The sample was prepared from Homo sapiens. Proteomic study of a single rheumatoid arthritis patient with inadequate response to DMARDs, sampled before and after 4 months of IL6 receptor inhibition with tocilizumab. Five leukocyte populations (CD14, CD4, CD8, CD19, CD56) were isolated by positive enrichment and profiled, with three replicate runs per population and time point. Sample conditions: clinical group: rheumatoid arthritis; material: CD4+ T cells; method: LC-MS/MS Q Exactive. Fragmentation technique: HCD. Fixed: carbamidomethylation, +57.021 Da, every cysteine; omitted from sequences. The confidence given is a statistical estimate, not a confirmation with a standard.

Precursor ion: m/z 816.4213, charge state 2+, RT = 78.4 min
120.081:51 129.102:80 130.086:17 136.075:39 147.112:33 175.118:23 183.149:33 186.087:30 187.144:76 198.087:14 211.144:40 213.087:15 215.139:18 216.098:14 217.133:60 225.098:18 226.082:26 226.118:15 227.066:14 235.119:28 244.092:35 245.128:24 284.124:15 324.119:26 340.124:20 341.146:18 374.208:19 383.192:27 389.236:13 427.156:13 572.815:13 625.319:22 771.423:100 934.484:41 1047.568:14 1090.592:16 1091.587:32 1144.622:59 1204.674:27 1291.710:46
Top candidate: QDPFPLYPGEVLEK
Conf.: 0.99
Chemical formula: C77H114N16O23
Bonds covered: 8 of 13
Precursor neutral mass: 1630.828 Da
Peaks accounted for:
120.081 51 imm(F)
129.102 80 y1-H2O
130.086 17 y1-NH3
136.075 39 imm(Y)
147.112 33 y1
175.118 23 unknown
183.149 33 int. PL-CO
186.087 30 unknown
187.144 76 unknown
198.087 14 unknown
211.144 40 int. PL
213.087 15 int. DP
215.139 18 unknown
216.098 14 a2
217.133 60 int. PF-CO
225.098 18 unknown
226.082 26 b2-H2O
226.118 15 unknown
227.066 14 b2-NH3
235.119 28 unknown
244.092 35 b2
245.128 24 int. PF
284.124 15 int. PGE
324.119 26 b3-NH3
340.124 20 unknown
341.146 18 b3
374.208 19 int. PLY
383.192 27 int. PGEV
389.236 13 y3
427.156 13 unknown
572.815 13 y10^2
625.319 22 int. PGEVLE
771.423 100 y7
934.484 41 y8
1047.568 14 y9
1090.592 16 unknown
1091.587 32 unknown
1144.622 59 y10
1204.674 27 unknown
1291.710 46 unknown